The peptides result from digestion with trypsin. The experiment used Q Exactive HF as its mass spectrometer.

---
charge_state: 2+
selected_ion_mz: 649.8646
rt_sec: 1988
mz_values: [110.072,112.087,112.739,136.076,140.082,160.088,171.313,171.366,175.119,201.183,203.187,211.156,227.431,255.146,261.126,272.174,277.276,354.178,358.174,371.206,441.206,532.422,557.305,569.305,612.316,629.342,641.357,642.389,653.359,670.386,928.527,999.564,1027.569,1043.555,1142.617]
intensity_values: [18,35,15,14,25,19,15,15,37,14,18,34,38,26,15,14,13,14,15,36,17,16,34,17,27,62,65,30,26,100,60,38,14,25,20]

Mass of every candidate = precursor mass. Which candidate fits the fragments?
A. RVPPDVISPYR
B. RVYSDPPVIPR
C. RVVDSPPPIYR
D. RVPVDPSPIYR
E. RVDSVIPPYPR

It's E: RVDSVIPPYPR. A count of matched b and y ions gives 3 for A, 5 for B, 4 for C, 3 for D and 10 for E.

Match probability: 99%
Assigned peaks:
- 175.119: y(1)
- 272.174: y(2)
- 629.342: y(5)
- 928.527: y(8)
- 1043.555: y(9)
- 1142.617: y(10)
- 371.206: b(3)
- 557.305: b(5)
- 670.386: b(6)
- 1027.569: b(9)
- 255.146: y(2)-NH3
- 612.316: y(5)-NH3
- 354.178: b(3)-NH3
- 441.206: b(4)-NH3
- 653.359: b(6)-NH3
- 999.564: a(9)
- 641.357: prec-NH3 2+
- 261.126: int. PY
- 358.174: int. PPY
- 112.087: imm R-NH3
- 136.076: imm Y